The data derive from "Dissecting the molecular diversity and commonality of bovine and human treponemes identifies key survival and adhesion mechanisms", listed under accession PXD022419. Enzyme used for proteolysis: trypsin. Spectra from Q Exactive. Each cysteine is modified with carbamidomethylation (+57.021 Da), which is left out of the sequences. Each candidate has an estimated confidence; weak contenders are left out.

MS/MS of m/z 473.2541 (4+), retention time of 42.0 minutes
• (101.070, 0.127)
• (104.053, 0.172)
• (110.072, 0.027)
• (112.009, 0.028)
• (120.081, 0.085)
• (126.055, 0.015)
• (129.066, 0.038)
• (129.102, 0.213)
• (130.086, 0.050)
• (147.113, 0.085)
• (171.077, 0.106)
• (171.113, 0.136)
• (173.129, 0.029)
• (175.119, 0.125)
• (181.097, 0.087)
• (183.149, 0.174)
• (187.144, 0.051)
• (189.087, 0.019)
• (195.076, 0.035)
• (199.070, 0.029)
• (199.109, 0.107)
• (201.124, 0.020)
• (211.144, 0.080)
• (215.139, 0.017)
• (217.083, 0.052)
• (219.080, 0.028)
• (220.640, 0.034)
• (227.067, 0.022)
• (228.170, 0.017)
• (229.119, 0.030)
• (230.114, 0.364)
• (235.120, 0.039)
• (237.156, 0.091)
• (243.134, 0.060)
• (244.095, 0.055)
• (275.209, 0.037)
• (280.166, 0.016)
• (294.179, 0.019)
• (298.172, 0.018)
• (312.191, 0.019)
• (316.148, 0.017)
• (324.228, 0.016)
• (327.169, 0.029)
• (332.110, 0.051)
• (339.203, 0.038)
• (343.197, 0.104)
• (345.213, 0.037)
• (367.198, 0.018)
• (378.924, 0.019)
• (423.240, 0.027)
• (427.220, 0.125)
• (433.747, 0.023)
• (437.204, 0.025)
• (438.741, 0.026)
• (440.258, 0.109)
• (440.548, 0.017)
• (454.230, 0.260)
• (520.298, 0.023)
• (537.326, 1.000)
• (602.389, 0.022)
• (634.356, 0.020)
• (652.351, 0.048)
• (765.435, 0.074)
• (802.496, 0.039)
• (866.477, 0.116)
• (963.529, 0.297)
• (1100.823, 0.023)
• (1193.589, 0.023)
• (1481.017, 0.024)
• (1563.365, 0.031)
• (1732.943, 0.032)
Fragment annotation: 537.326 y4; 230.114 b2; 963.529 y8; 454.230 internal PLQD; 183.149 internal IP-CO; 104.053 M immonium; 171.113 internal PT-CO; 101.070 Q immonium; 175.119 y1; 427.220 internal PTLD; 866.477 y7; 440.258 b4; 199.109 internal PT; 343.197 b3; 181.097 internal PT-H2O; 211.144 internal IP; 765.435 y6; 244.095 internal QD; 187.144 internal TL-CO; 652.351 y5; 235.120 internal PH; 339.203 internal QIP; 220.640 y3++; 229.119 internal LD; 110.072 H immonium; 423.240 y3-NH3; 520.298 y4-NH3; 433.747 y7++; 201.124 internal LD-CO; 294.179 internal PTL-H2O; 312.191 internal PTL; 215.139 internal TL; 324.228 internal IPL
Call: TQIPLQDMPTLDPHKR - very strong, 99%
Theoretical neutral mass: 1888.9829 Da
Mass error: +2.3 ppm
Intensity explained: 72%
Backbone bonds with an ion: 10 of 15
Precursor neutral mass: 1888.987 Da